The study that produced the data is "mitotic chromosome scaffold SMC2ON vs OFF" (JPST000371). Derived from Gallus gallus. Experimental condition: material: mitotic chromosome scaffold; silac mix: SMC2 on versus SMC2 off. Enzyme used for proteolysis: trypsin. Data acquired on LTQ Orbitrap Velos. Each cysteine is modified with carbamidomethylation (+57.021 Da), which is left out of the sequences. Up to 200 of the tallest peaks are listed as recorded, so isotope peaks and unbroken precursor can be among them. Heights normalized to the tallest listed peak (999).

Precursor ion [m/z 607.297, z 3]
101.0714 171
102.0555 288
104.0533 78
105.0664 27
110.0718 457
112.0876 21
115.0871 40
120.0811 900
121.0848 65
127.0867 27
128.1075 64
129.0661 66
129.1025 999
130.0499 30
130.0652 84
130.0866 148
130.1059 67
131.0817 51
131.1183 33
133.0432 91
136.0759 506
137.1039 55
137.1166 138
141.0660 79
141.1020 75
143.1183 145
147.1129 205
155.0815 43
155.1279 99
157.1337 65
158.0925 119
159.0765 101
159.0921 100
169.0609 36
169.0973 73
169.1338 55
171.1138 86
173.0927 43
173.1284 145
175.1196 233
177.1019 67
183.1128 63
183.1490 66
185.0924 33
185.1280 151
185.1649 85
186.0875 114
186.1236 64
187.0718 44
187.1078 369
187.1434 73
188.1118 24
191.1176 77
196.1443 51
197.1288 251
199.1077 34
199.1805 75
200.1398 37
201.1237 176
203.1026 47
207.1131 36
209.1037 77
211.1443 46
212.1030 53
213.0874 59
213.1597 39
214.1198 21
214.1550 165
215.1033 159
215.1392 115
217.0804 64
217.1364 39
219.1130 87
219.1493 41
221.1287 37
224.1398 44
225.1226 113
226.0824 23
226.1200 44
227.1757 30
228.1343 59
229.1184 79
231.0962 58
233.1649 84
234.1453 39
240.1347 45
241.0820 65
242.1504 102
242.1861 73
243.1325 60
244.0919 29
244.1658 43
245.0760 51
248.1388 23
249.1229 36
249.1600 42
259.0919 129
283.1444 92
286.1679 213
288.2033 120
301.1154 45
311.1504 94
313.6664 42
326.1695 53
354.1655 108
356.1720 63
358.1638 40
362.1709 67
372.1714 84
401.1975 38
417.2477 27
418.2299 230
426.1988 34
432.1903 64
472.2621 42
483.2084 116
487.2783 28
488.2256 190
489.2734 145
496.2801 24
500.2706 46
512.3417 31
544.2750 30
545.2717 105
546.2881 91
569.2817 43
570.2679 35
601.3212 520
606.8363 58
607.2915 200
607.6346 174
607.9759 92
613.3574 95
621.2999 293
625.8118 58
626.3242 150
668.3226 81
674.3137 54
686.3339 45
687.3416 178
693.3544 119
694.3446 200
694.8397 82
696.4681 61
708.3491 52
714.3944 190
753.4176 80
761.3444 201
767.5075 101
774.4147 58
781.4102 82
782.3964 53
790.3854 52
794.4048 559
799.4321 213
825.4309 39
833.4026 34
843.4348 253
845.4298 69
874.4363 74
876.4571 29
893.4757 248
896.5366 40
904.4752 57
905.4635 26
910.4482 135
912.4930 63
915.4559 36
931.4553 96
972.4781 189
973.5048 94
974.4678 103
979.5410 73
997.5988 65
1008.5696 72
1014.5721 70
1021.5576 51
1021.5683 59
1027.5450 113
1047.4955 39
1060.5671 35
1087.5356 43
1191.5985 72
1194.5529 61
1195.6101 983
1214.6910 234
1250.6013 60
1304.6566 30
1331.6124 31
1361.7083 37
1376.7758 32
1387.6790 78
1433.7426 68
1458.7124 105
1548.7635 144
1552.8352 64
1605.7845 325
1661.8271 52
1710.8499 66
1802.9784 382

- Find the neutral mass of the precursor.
  A neutral mass of 1818.869 Da follows from (m/z − 1.00728) × 3.

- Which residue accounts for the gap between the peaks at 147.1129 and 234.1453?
  A difference of 87.0324 is observed; it matches serine (S), residue mass 87.0320.

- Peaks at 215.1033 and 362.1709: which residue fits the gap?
  The gap equals 147.0676 and corresponds to phenylalanine (F), which has a residue mass of 147.0684.

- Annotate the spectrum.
  147.1129 is y1 +K | 234.1453 is y2 +S | 418.2299 is y4 +PS | 489.2734 is y5 +A | 626.3242 is y6 +H | 313.6664 is y6²⁺ | 974.4678 is y9 +SNF | 544.2750 is y10²⁺ +L | 625.8118 is y11²⁺ +Y | 1387.6790 is y12 +H | 694.3446 is y12²⁺ | 1458.7124 is y13 +A | 1605.7845 is y14 +F | 215.1033 is b2 +DV | 362.1709 is b3 +F | 570.2679 is b5 +AH | 1047.4955 is b9 | 1194.5529 is b10 +F | 1331.6124 is b11 +H | 129.1025 is y1-H2O | 130.0866 is y1-NH3 | 401.1975 is y4-NH3 | 358.1638 is b6-H2O²⁺ | 187.1078 is a2 | 910.4482 is p²⁺ | 356.1720 is internal-FAH | 110.0718 is imm. H | 120.0811 is imm. F | 136.0759 is imm. Y | 121.0848 is imm. F+i | 188.1118 is a2+i

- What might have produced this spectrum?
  {"DVFAHYLSNFHAPSSK": "99%"}